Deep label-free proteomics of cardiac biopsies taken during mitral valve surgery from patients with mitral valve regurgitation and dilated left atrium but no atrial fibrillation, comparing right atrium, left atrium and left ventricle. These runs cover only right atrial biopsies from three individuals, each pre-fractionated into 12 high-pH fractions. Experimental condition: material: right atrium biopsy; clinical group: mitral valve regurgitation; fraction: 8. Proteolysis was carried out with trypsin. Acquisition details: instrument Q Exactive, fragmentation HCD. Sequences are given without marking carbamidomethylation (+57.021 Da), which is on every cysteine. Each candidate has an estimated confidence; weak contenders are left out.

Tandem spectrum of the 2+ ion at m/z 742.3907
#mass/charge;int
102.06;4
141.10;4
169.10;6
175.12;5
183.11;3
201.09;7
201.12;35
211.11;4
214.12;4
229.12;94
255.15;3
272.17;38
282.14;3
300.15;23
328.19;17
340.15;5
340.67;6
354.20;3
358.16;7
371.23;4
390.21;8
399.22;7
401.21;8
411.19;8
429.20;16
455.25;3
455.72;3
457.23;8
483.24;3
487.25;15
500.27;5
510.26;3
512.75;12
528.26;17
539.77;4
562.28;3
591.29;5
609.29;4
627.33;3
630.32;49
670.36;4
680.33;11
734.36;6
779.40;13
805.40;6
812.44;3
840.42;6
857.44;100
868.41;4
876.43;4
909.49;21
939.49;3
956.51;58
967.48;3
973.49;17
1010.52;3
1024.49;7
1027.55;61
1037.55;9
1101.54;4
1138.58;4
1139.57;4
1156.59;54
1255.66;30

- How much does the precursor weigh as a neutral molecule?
  The value is 1482.767 Da, the product of (m/z − 1.00728) and 2.

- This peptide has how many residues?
  Peptide length = 13 residues.

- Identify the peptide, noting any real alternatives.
  VEVEAVNITQEPR [99%]

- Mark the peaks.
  {"imm E": 102.06, "y1": 175.12, "int. EA": 201.09, "a2": 201.12, "b2-H2O": 211.11, "int. VN": 214.12, "b2": 229.12, "y2-NH3": 255.15, "y2": 272.17, "int. VEA-H2O": 282.14, "int. VEA": 300.15, "b3": 328.19, "int. EVE-H2O": 340.15, "int. EVE": 358.16, "int. VEAV": 399.22, "y3": 401.21, "int. EVEA": 429.20, "b4": 457.23, "a5": 500.27, "b5-H2O": 510.26, "b5": 528.26, "b6": 627.33, "y5": 630.32, "y7-NH3": 840.42, "y7": 857.44, "y8-NH3": 939.49, "y8": 956.51, "y9-NH3": 1010.52, "y9": 1027.55, "y10-H2O": 1138.58, "y10-NH3": 1139.57, "y10": 1156.59, "y11": 1255.66}

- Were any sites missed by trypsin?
  No missed sites.

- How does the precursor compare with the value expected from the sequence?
  The error is -0.7 ppm, given a calculated m/z of 742.3912.

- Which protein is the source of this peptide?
  Titin (TTN, Q8WZ42), residues 4108 to 4120.

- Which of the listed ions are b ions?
  b2, b3, b4, b5 and b6.